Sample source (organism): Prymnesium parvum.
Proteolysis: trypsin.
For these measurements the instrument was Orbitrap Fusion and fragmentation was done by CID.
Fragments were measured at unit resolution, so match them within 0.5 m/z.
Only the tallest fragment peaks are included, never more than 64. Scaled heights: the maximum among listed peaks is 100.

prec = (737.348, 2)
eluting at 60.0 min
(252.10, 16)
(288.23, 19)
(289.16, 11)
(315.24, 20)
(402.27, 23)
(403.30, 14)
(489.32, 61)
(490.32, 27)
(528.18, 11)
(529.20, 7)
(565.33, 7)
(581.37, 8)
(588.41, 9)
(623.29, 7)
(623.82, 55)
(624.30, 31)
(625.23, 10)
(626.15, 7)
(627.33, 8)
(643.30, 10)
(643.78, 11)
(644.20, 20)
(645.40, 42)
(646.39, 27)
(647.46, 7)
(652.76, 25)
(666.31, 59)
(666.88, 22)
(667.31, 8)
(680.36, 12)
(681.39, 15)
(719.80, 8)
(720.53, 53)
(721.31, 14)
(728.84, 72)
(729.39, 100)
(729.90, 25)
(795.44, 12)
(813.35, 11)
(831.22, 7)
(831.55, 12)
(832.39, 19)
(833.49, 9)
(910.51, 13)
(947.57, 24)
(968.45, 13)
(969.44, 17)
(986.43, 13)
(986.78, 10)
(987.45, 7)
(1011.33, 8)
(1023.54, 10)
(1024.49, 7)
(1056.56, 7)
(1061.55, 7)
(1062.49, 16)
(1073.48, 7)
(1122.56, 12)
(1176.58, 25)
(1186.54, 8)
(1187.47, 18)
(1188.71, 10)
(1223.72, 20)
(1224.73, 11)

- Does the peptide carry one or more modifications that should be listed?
  Negative.

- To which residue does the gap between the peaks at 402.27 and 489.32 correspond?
  It works out to 87.05, which fits serine (S) (residue mass 87.03).

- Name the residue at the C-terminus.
  The residue is lysine (K).

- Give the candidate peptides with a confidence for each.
  LGQNDDWGVSSPAK
Match confidence: firm, 99%

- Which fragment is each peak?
  728.84 [precursor-H2O++]; 489.32 [y5]; 645.40 [y7]; 490.32 [y5 isotope]; 402.27 [y4]; 315.24 [y3]; 968.45 [b9-NH3]; 831.55 [y8]; 528.18 [b5]; 643.30 [b6]; 588.41 [y6]; 627.33 [y7-H2O]; 1061.55 [y10]

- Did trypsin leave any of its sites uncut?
  It has none.